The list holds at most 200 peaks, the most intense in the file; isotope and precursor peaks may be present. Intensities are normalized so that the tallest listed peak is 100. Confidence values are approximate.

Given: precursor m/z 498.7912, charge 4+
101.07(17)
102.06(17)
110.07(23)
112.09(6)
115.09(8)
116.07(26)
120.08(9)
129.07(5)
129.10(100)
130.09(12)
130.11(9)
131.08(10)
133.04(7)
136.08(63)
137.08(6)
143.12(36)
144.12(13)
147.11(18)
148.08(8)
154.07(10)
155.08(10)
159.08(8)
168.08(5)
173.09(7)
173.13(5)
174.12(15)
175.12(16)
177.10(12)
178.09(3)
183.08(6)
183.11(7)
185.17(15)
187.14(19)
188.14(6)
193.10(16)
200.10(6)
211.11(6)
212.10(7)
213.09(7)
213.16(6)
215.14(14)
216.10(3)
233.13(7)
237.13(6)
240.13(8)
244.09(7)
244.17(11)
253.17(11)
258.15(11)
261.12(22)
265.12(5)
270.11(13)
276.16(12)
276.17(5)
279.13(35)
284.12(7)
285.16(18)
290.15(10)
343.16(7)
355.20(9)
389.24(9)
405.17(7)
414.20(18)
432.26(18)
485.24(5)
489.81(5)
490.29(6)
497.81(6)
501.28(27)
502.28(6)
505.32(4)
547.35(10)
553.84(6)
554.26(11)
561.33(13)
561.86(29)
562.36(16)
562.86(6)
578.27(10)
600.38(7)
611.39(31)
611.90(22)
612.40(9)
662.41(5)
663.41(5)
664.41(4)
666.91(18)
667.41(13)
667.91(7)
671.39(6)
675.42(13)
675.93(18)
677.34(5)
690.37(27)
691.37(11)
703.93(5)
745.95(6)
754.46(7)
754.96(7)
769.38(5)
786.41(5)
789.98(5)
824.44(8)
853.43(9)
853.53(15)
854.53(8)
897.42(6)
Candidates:
1) (+57.02)-VQEASAQVLRPGVSLRPK: moderate
Peak labels:
immonium Q	101.07
immonium E	102.06
immonium R-NH3	112.09
a1	129.10
y1-NH3	130.09
a1 isotope	130.11
y1	147.11
y2	244.17
b2	285.16
b3	414.20
b4	485.24
y9++	505.32
b5-H2O	554.26
y10++	561.86
y10++ isotope	562.36
y10++ 2nd isotope	562.86
y5	600.38
y11++	611.39
y11++ isotope	611.90
y11++ 2nd isotope	612.40
y12-NH3++	666.91
y12-NH3++ isotope	667.41
y12-NH3++ 2nd isotope	667.91
y12++	675.42
y12++ isotope	675.93
y14-NH3++	745.95
y14++	754.46
y14++ isotope	754.96
y15++	789.98
y8	853.53
y8 isotope	854.53

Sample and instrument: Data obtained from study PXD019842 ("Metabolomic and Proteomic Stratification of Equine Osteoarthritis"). The sample under study is from Equus caballus. Sample conditions: material: synovial fluid; extract: native (no depletion). Protease: trypsin. The data come from Q Exactive.